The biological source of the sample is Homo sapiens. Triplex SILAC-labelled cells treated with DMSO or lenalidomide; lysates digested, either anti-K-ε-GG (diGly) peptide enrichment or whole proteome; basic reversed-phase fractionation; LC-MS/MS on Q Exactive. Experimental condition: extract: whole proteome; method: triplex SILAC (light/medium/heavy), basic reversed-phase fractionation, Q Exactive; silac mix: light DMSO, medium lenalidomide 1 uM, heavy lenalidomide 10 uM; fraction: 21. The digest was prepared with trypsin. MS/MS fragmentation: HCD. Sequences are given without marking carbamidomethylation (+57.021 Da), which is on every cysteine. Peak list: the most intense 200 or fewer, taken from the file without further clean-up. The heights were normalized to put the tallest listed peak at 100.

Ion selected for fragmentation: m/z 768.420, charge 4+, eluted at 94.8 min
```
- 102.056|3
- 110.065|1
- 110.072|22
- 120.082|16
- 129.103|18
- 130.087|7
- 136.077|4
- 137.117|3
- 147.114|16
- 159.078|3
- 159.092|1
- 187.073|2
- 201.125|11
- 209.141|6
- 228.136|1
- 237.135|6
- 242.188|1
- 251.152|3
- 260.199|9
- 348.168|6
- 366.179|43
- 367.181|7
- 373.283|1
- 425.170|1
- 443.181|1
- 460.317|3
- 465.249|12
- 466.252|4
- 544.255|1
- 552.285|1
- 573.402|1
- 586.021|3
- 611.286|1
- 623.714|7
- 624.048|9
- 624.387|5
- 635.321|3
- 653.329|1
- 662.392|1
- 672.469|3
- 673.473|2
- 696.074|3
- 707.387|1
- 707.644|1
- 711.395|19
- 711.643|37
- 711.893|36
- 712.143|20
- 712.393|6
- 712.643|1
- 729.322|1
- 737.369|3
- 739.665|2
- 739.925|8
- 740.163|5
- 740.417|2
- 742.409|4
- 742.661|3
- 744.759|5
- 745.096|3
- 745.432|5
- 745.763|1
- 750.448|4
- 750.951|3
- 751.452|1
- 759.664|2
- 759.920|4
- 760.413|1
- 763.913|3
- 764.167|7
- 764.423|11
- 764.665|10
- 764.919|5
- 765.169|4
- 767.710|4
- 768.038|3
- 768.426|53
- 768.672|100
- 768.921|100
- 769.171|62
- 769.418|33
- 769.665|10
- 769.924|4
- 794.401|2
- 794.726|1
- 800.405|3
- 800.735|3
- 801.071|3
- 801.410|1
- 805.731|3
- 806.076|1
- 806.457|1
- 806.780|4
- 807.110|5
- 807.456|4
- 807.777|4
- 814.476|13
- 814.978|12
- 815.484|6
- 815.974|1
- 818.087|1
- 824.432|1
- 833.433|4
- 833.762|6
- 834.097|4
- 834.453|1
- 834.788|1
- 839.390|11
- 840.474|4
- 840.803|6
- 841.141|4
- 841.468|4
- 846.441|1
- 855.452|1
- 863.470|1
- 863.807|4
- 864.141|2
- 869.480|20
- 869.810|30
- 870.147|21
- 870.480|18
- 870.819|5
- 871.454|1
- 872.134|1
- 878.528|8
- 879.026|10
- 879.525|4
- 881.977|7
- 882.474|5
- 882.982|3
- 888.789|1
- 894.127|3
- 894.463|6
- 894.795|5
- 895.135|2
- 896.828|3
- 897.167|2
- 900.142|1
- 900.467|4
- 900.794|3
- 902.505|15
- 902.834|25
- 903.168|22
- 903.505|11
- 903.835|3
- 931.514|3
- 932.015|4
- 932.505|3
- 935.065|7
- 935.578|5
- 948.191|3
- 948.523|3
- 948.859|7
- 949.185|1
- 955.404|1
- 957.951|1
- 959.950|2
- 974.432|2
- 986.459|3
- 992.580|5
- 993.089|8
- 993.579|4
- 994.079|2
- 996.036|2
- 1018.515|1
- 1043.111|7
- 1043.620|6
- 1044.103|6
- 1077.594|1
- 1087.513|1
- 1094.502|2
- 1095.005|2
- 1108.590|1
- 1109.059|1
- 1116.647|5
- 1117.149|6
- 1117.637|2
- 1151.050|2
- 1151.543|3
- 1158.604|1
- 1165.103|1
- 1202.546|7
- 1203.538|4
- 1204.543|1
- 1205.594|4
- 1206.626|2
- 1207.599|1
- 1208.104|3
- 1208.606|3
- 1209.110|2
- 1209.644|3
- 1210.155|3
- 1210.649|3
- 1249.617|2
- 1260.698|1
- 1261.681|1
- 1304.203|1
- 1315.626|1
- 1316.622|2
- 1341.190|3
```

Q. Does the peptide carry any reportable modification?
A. Negative.

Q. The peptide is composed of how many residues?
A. 27 residues in total.

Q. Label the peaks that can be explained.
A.
mz,ion
147.11,y1 +K
260.20,y2 +L
373.28,y3 +L
460.32,y4 +S
573.40,y5 +L
672.47,y6 +V
750.45,y13^2+
814.48,y14^2+ +Q
878.53,y15^2+ +K
586.02,y15^3+
935.07,y16^2+ +L
623.71,y16^3+
992.58,y17^2+ +D
1043.11,y18^2+ +T
1116.65,y19^2+ +F
744.76,y19^3+
806.78,y21^3+ +GE
840.47,y22^3+ +T
869.48,y23^3+ +S
902.51,y24^3+ +V
948.19,y25^3+ +H
711.40,y25^4+
739.67,y26^4+ +L
366.18,b3 +DLH
465.25,b4 +V
552.29,b5 +S
653.33,b6 +T
839.39,b8 +GE
986.46,b9 +F
1087.51,b10 +T
544.26,b10^2+
1202.55,b11 +D
1315.63,b12 +L
800.41,b21^3+
1249.62,b22^2+ +V
833.43,b22^3+
900.14,b24^3+ +LS
129.10,y1-18
130.09,y1-17
242.19,y2-18
348.17,b3-18
635.32,b6-18
1341.19,b24-17^2+
201.13,a2
763.91,p-18^4+
764.17,p-17^4+
768.43,p^4+
159.08,int. TG
187.07,int. GE
209.14,int. HV-28
237.14,int. HV
251.15,int. LH
102.06,Imm-E
110.07,Imm-H
120.08,Imm-F
367.18,b3 M+1
466.25,b4 M+1
624.05,y16^3+ M+1
624.39,y16^3+ M+2
673.47,y6 M+1
711.64,y25^4+ M+1
711.89,y25^4+ M+2
712.14,y25^4+ M+3
745.10,y19^3+ M+1
745.43,y19^3+ M+2
745.76,y19^3+ M+3
750.95,y13^2+ M+1
751.45,y13^2+ M+2
764.42,p-17^4+ M+1
768.67,p^4+ M+1
768.92,p^4+ M+2
769.17,p^4+ M+3
800.74,b21^3+ M+1
801.07,b21^3+ M+2
801.41,b21^3+ M+3
807.11,y21^3+ M+1
814.98,y14^2+ M+1
815.48,y14^2+ M+2
833.76,b22^3+ M+1
834.10,b22^3+ M+2
840.80,y22^3+ M+1
841.14,y22^3+ M+2
841.47,y22^3+ M+3
869.81,y23^3+ M+1
870.15,y23^3+ M+2
870.48,y23^3+ M+3
879.03,y15^2+ M+1
879.53,y15^2+ M+2
902.83,y24^3+ M+1
903.17,y24^3+ M+2
903.51,y24^3+ M+3
948.52,y25^3+ M+1
948.86,y25^3+ M+2
949.19,y25^3+ M+3
993.09,y17^2+ M+1
1043.62,y18^2+ M+1
1117.15,y19^2+ M+1

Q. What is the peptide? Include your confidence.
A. DLHVSTGEFTDLKQQLERDSVVLSLLK (0.99)